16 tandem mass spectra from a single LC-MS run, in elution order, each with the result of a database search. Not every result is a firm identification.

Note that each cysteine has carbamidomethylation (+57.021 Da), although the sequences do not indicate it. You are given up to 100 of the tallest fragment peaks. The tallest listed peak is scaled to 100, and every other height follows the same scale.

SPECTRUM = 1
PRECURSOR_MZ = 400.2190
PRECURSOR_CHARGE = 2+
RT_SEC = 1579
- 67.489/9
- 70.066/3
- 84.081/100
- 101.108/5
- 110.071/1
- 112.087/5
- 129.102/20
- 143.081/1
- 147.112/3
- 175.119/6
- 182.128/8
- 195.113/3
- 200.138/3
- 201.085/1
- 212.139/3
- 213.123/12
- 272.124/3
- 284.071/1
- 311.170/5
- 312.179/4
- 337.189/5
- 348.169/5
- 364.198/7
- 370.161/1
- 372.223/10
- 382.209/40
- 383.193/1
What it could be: {"AAAPAAAEK": "40%"}
Peak identities:
m/z 147.11: y1
m/z 143.08: b2
m/z 311.17: b4
m/z 382.21: b5
m/z 129.10: y1-H2O
m/z 364.20: b5-H2O
m/z 272.12: int(AAE)
m/z 70.07: imm. P
m/z 84.08: imm. K-NH3
m/z 101.11: imm. K

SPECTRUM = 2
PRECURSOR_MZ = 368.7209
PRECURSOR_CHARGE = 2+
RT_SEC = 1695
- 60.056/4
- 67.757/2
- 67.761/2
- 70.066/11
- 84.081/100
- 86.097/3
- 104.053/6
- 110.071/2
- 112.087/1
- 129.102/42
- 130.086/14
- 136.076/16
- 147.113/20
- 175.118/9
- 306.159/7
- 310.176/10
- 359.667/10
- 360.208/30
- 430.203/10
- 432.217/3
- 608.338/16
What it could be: {"KYGIAGK": "50%"}
Peak identities:
m/z 147.11: y1
m/z 608.34: y6
m/z 129.10: y1-H2O
m/z 130.09: y1-NH3
m/z 360.21: p-NH3++
m/z 84.08: imm. K-NH3
m/z 86.10: imm. L/I
m/z 136.08: imm. Y

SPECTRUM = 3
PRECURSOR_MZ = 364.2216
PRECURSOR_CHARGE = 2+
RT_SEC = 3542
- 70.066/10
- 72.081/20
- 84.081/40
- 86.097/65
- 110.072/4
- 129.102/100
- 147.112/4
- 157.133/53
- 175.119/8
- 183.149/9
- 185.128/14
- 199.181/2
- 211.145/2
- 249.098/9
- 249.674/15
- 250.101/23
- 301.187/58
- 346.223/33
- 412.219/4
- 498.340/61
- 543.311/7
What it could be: {"ALLEPGK": "45%"}
Peak identities:
m/z 147.11: y1
m/z 301.19: y3
m/z 543.31: y5
m/z 185.13: b2
m/z 129.10: y1-H2O
m/z 412.22: y4-H2O
m/z 157.13: a2
m/z 70.07: imm. P
m/z 84.08: imm. K-NH3
m/z 86.10: imm. L/I

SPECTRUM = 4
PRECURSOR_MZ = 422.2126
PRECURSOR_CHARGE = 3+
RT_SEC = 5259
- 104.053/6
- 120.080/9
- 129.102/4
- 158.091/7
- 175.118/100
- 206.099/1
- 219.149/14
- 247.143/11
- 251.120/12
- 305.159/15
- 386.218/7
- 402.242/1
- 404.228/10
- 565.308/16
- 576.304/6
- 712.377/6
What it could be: no reliable match

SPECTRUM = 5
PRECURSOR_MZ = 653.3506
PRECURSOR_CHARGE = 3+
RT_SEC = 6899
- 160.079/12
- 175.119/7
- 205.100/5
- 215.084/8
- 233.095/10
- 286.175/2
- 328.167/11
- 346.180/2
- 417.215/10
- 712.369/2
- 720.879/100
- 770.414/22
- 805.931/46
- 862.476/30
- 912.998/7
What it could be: no confident match

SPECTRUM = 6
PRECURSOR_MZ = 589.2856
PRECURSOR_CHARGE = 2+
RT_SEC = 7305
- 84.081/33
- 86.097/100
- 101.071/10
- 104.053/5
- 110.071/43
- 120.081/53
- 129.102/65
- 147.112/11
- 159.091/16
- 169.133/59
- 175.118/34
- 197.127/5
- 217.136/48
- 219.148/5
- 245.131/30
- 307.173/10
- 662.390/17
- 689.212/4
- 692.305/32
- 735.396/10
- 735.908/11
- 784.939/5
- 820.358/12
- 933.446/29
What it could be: {"LMLQAMDEAR": "65%"}
Peak identities:
m/z 175.12: y1
m/z 692.31: y6
m/z 820.36: y7
m/z 933.45: y8
m/z 245.13: b2
m/z 217.14: a2
m/z 86.10: imm. L/I
m/z 101.07: imm. Q
m/z 104.05: imm. M

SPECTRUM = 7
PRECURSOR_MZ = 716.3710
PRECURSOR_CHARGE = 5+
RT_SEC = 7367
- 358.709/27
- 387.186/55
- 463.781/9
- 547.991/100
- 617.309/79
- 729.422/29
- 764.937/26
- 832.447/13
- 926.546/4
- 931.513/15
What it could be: no confident match

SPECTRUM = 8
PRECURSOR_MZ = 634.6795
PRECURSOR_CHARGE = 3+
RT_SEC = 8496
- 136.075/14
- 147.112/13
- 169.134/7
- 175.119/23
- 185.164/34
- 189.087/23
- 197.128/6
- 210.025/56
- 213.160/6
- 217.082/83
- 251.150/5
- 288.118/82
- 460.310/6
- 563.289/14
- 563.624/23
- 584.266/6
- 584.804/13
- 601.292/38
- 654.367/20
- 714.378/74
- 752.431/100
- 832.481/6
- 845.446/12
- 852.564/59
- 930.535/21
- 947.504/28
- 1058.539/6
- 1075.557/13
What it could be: {"KDSVGNILQDGDTVTVIK": "90%"}
Peak identities:
m/z 147.11: y1
m/z 460.31: y4
m/z 832.48: y8
m/z 947.50: y9
m/z 1075.56: y10
m/z 601.29: b6
m/z 714.38: b7
m/z 1058.54: y10-NH3
m/z 584.27: b6-NH3

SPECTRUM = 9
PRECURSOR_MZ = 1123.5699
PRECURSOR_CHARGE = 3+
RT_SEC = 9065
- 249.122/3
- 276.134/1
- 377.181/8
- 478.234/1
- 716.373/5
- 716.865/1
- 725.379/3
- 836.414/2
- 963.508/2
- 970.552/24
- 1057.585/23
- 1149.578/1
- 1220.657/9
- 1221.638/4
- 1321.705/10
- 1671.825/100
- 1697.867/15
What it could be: no confident match

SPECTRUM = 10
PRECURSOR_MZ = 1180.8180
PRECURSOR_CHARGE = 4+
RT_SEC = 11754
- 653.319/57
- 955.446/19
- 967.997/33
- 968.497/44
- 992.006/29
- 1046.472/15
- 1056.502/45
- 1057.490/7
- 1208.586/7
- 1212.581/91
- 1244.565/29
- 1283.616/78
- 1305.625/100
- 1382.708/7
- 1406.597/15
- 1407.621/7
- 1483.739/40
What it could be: unassigned

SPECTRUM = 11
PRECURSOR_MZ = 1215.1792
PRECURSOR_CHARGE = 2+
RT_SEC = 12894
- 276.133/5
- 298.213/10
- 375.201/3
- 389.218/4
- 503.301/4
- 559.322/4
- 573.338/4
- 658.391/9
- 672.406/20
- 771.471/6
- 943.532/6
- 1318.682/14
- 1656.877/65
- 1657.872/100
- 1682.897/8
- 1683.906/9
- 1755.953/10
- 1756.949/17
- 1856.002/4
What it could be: unknown

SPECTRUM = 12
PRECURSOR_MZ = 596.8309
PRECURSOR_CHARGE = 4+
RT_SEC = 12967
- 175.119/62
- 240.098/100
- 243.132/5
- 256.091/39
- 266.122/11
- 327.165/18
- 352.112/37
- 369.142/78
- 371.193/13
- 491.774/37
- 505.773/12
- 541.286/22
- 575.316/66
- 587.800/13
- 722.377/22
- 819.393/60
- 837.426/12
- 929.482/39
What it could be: unknown

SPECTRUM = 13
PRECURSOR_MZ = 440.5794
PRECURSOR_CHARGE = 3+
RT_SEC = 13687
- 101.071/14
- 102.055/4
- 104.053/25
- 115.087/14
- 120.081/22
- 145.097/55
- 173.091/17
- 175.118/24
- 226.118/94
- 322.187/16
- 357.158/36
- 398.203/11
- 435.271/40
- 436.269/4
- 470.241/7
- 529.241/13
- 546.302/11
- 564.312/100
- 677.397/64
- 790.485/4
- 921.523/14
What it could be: not identified

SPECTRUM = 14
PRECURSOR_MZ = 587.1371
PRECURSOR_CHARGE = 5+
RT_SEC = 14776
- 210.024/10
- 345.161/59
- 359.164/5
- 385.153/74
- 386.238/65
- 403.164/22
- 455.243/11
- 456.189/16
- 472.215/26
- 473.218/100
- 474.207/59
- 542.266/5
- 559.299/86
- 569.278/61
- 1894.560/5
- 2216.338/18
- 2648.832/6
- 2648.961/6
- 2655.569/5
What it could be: none found

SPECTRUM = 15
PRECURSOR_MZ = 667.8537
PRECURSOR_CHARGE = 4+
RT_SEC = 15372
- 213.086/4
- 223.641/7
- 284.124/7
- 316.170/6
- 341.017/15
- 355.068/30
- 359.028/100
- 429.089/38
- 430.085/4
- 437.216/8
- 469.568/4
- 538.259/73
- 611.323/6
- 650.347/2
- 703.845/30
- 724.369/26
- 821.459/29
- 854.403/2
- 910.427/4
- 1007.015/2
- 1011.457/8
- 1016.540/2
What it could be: unassigned

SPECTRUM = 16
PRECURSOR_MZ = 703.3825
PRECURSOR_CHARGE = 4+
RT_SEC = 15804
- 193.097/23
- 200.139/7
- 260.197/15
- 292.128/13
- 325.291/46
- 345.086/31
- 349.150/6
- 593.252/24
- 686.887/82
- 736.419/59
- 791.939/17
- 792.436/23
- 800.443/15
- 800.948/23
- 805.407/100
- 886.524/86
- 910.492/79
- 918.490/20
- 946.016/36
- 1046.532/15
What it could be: no peptide assigned

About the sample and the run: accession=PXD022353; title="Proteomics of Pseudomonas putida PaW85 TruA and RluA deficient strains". In terms of species, the sample is from Pseudomonas putida KT2440. Recorded for this sample: strain: PaW85 (KT2440 isogenic); material: whole cells; genotype: wild type; medium: M9 glucose + casamino acids; time: mid-log phase. The peptides result from digestion with trypsin. Spectra from LTQ Orbitrap XL.